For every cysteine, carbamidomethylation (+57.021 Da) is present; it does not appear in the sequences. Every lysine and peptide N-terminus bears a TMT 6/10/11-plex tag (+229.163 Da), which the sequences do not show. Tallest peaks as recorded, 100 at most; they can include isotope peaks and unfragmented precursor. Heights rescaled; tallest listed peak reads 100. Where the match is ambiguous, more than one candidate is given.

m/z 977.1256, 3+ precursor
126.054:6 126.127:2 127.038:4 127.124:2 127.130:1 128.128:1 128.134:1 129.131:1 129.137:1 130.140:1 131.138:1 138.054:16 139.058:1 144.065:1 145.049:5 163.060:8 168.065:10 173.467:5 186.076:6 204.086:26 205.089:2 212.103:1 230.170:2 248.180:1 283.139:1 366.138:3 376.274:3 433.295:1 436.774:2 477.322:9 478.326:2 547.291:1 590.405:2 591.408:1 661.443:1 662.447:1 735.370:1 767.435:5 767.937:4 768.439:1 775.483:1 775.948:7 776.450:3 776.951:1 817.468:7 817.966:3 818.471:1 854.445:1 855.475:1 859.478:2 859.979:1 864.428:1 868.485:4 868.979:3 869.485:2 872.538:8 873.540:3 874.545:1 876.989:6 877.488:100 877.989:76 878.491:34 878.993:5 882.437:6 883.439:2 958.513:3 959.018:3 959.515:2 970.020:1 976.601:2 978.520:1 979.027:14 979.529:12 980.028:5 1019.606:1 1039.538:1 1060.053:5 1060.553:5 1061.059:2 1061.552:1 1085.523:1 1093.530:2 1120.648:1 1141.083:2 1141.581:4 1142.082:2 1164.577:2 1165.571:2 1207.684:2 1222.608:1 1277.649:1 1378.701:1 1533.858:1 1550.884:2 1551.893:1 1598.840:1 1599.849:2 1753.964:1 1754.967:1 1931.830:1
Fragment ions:
877.488	Y1++
877.989	Y1++ iso1
878.491	Y1++ iso2
204.086	oxonium HexNAc
138.054	oxonium HexNAc fragment
979.027	Y2++
979.529	Y2++ iso1
168.065	oxonium HexNAc-2H2O
477.322	y2+
872.538	y6+
775.948	Y0++
186.076	oxonium HexNAc-H2O
1060.553	Y3++ iso1
1060.053	Y3++
878.993	Y1++ iso3
980.028	Y2++ iso2
1141.581	Y4++ iso1
776.450	Y0++ iso1
366.138	oxonium HexHexNAc
376.274	y1+
873.540	y6+ iso1
1061.059	Y3++ iso2
126.127	reporter ion
1141.083	Y4++
590.405	y3+
230.170	cleaved tag
127.124	reporter ion
1207.684	y9+
205.089	oxonium HexNAc iso1
1142.082	Y4++ iso2
1550.884	Y0+
436.774	y6++
478.326	y2+ iso1
661.443	y4+
776.951	Y0++ iso2
131.138	reporter ion
144.065	oxonium HexNAc fragment
128.128	reporter ion
1753.964	Y1+
129.131	reporter ion
127.130	reporter ion
591.408	y3+ iso1
130.140	reporter ion
662.447	y4+ iso1
1061.552	Y3++ iso3
139.058	oxonium HexNAc fragment iso1
212.103	int PN
128.134	reporter ion
1754.967	Y1+ iso1
283.139	int PNA
129.137	reporter ion
1551.893	Y0+ iso1
874.545	y6+ iso2
Sequences that fit:
1. N[+1378.4757]STFPNAITK, 90%
Modifications: an N-glycan of composition HexNAc2Hex6 on N1
Molecular formula: C116[13C]8H203N17[15N]2O60
Precursor mass error: -2.6 ppm
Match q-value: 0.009
Protein: Secreted protein (CTHT_0049140, G0SB73)
Protein positions: 242-251
Protein's organism: Chaetomium thermophilum
Measured neutral mass: 2928.355 Da

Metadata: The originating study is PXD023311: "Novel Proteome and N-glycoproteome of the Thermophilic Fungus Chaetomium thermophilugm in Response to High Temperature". The material is from Thermochaetoides thermophila. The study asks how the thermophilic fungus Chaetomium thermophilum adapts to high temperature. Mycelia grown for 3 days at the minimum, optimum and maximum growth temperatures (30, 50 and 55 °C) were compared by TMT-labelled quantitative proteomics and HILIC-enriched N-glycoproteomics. Recorded for this sample: strain: CGMCC 3.17990; material: mycelium; medium: CCM medium; time: 3 days growth; temperature: 30, 50 and 55 °C mixed in one TMT set; fraction: 14. The proteins were cleaved with trypsin. Instrument: Q Exactive Plus, HCD.